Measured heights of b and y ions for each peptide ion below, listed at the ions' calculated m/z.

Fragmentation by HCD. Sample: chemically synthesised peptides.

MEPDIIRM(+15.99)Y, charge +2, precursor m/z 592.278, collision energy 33
182.081 7 y1
261.090 40 b2
329.117 4 y2
356.197 2 y5 2+
462.236 100 y7 2+
473.170 1 b4
485.218 21 y3
598.302 40 y4
711.386 54 y5
826.413 63 y6
855.439 1 b7
923.466 96 y7
1052.508 3 y8

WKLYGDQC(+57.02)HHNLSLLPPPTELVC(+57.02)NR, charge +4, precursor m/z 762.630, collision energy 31
158.094 5 b2 2+
175.119 18 y1
315.182 15 b2
428.266 12 b3
449.193 20 y3
480.547 5 b11 3+
494.748 16 y8 2+
518.242 7 b12 3+
543.274 100 y9 2+
547.253 18 b13 3+
548.261 29 y4
591.800 88 y10 2+
661.345 32 y5
663.296 6 b10 2+
687.344 9 b17 3+
753.377 20 b19 3+
776.859 18 b12 2+
790.388 23 y6
820.375 39 b13 2+
876.917 75 b14 2+
891.435 26 y7
891.436 26 b7
920.453 17 b23 3+
933.459 98 b15 2+
988.488 88 y8
1030.512 24 b17 2+
1085.541 60 y9
1182.594 25 y10

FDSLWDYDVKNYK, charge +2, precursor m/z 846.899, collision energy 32
147.113 13 y1
263.103 75 b2
310.176 13 y2
350.135 100 b3
424.219 37 y3
463.219 11 b4
552.314 40 y4
615.793 18 y9 2+
649.298 7 b5
651.382 32 y5
672.335 6 y10 2+
715.851 10 y11 2+
766.409 19 y6
773.365 4 y12 2+
929.473 35 y7
1044.500 67 y8
1230.579 64 y9
1343.663 6 y10
1430.695 6 y11

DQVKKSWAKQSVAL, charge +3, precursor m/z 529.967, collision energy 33
132.102 100 y1
203.139 72 y2
244.093 66 b2
302.207 1 y3
343.161 13 b3
343.695 2 b6 2+
389.239 1 y4
436.735 2 b7 2+
472.253 5 b8 2+
495.274 1 y9 2+
517.298 1 y5
536.301 7 b9 2+
559.322 2 y10 2+
599.351 5 b5
600.330 11 b10 2+
623.369 4 y11 2+
643.846 16 b11 2+
645.393 3 y6
672.904 7 y12 2+
686.383 3 b6
693.380 28 b12 2+
716.430 3 y7
728.899 26 b13 2+
872.462 1 b7
902.509 1 y8
943.500 3 b8
989.541 1 y9
1071.595 2 b9
1117.636 1 y10
1199.653 1 b10

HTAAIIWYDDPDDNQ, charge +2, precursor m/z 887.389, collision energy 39
147.076 36 y1
239.114 72 b2
261.119 13 y2
310.151 28 b3
381.188 100 b4
494.272 83 b5
588.226 24 y5
607.356 35 b6
793.436 9 b7

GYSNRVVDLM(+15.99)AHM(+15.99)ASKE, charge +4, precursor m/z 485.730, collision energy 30
148.060 31 y1
221.092 13 b2
276.155 7 y2
289.638 1 b5 2+
308.124 1 b3
339.172 2 b6 2+
359.663 6 y6 2+
363.187 4 y3
395.182 3 y7 2+
434.225 4 y4
468.699 5 y8 2+
506.918 1 y13 3+
525.241 10 y9 2+
544.933 9 y14 3+
573.943 100 y15 3+
581.260 5 y5
582.755 14 y10 2+
611.798 3 b11 2+
628.298 3 y16 3+
632.289 5 y11 2+
677.337 6 b6
680.327 3 b12 2+
681.823 5 y12 2+
718.319 4 y6
789.356 5 y7
789.364 5 b14 2+
936.391 1 y8

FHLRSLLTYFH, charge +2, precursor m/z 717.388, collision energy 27
156.077 100 y1
285.135 14 b2
303.145 36 y2
398.219 3 b3
434.264 3 b7 2+
466.208 9 y3
484.787 12 b8 2+
554.320 3 b4
566.319 13 b9 2+
567.256 8 y4
575.324 1 y9 2+
639.853 9 b10 2+
643.854 4 y10 2+
680.340 3 y5
754.436 4 b6
867.520 12 b7
880.456 1 y7
968.568 12 b8
1036.557 2 y8
1131.631 36 b9
1149.641 5 y9
1278.699 67 b10

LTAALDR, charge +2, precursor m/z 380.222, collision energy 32
175.119 39 y1
215.139 12 b2
237.637 1 y4 2+
273.156 1 y5 2+
290.146 5 y2
357.213 1 b4
403.230 15 y3
474.267 36 y4
545.304 100 y5
646.352 54 y6

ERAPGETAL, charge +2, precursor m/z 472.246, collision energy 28
132.102 70 y1
203.139 52 y2
256.135 1 b5 2+
286.151 5 b2
304.187 7 y3
320.656 4 b6 2+
357.188 17 b3
371.180 36 b7 2+
406.698 22 b8 2+
454.241 4 b4
511.262 15 b5
587.304 5 y6
640.305 71 b6
658.341 3 y7
741.353 100 b7
812.390 97 b8

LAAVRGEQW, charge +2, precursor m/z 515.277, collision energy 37
185.128 93 b2
205.097 35 y1
256.166 21 b3
333.156 6 y2
349.203 1 b7 2+
355.234 2 b4
462.198 1 y3
511.335 10 b5
519.220 1 y4
568.357 3 b6
675.321 15 y5
697.399 35 b7
774.389 19 y6
825.458 27 b8
845.426 100 y7
916.464 65 y8

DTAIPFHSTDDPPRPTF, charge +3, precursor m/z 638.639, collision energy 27
166.086 13 y1
217.082 15 b2
267.134 2 y2
288.119 27 b3
357.700 5 y6 2+
364.187 2 y3
401.203 8 b4
415.214 1 y7 2+
498.256 1 b5
617.341 6 y5
635.297 14 y11 2+
708.831 4 y12 2+
714.393 53 y6
757.357 100 y13 2+
813.899 14 y14 2+
829.420 4 y7
849.418 20 y15 2+
874.916 2 b16 2+
1045.495 2 y9
1132.527 5 y10